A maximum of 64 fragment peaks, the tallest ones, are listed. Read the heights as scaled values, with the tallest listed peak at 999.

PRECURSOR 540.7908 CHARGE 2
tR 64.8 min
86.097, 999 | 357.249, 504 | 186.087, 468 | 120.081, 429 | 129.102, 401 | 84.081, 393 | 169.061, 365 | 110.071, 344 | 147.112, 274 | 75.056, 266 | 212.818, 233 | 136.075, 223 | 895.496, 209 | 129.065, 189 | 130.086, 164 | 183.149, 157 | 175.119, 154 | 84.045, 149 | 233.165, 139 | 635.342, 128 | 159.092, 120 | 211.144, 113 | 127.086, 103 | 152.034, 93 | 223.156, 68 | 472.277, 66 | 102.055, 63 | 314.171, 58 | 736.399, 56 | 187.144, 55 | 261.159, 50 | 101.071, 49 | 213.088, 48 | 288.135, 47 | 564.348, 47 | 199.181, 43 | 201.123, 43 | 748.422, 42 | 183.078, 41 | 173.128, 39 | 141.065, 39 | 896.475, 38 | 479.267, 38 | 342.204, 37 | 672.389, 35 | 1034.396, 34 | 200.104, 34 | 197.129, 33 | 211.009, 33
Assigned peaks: 147.112 = y1 +K, 357.249 = y3 +PL, 472.277 = y4 +D, 635.342 = y5 +Y, 748.422 = y6 +L, 895.496 = y7 +F, 186.087 = b2 +GQ, 129.102 = y1-H2O, 130.086 = y1-NH3, 169.061 = b2-NH3, 183.149 = internal PL-CO, 211.144 = internal PL, 213.088 = internal DP, 233.165 = internal FL-CO, 261.159 = internal FL, 84.045 = immonium Q-NH3, 84.081 = immonium K-NH3, 86.097 = immonium L/I, 101.071 = immonium Q, 120.081 = immonium F, 136.075 = immonium Y
Putative IDs: {"GQFLYDPLK": "99%"}
Molecular formula: C52H77N11O14; Theoretical neutral mass: 1079.5651 Da; Share of listed intensity explained: 69%; Bonds covered: 6 of 8; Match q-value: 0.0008; Source protein: Proline dehydrogenase (DPMN_012428, A0A9D4N3E8); Organism: Dreissena polymorpha; Measured neutral mass: 1079.567 Da; Order taken from the database: G1-Q2, P7-L8

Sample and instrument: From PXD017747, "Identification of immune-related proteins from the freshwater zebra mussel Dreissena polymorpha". Sample source (organism): Dreissena polymorpha. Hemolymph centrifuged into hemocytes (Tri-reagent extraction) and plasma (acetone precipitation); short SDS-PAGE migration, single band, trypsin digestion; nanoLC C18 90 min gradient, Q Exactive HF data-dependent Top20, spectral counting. The peptides come from proteins digested with trypsin. For these measurements the instrument was Q Exactive HF.